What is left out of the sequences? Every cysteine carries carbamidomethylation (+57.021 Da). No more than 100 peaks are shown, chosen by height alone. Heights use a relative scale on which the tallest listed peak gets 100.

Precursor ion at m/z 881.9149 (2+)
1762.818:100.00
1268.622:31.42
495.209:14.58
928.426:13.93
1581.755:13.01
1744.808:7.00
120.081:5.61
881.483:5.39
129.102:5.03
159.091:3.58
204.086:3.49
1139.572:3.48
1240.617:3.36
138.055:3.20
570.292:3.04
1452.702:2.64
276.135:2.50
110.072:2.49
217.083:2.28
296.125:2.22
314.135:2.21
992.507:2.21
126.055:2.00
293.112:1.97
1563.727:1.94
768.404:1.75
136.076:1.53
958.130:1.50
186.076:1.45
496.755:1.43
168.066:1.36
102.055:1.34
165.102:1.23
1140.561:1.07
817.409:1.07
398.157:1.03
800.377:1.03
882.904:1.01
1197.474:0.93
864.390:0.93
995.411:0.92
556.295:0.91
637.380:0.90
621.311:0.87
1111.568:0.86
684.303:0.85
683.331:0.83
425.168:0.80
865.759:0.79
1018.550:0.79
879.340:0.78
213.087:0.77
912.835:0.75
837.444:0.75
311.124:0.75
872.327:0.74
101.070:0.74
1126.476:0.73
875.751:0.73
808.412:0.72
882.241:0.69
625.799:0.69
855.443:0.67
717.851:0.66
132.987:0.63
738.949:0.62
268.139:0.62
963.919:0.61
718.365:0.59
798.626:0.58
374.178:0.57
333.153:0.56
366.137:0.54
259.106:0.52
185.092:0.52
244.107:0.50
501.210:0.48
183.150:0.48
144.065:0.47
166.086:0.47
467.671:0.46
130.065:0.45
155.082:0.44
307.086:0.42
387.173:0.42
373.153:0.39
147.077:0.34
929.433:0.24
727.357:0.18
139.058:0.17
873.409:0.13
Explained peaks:
mz,ion
311.124,y2 +EY
398.157,y3 +S
495.209,y4 +P
995.411,y8
1197.474,y10 +AM
268.139,b2 +[Gln->pyro-Glu]-QR
637.380,b6
768.404,b7 +M
855.443,b8 +S
992.507,b9 +H
496.755,b9++
1139.572,b10 +F
570.292,b10++
1268.622,b11 +E
683.331,b12++ +P
1452.702,b13 +S
1581.755,b14 +E
293.112,y2-H2O
837.444,b8-H2O
625.799,b11-H2O++
717.851,b13-H2O++
1563.727,b14-H2O
1240.617,a11
873.409,p-NH3++
1762.818,p
296.125,int(EPS-H2O)
314.135,int(EPS)
501.210,int(SHFE)
101.070,imm(Q)
102.055,imm(E)
110.072,imm(H)
120.081,imm(F)
136.076,imm(Y)
Best hit: [Gln->pyro-Glu]-QRAKVAMSHFEPSEY (very high, 99%)
Elemental formula: C78H115N21O24S
Theoretical neutral mass: 1761.8145 Da
Error: +0.4 ppm
Share of listed intensity explained: 72%
Cleavages seen: 11 of 14
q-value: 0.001
Source protein: Aconitate hydratase, mitochondrial (Aco2, Q99KI0)
Organism: Mus musculus
Observed mass: 1761.815 Da
Order not fixed by the main ion series: Q1-R2, A3-V5

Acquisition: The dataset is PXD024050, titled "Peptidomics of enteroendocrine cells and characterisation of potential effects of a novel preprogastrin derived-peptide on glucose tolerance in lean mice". Organism of origin: Mus musculus. Peptides analyzed as is, no protease digest. Source instrument: Q Exactive.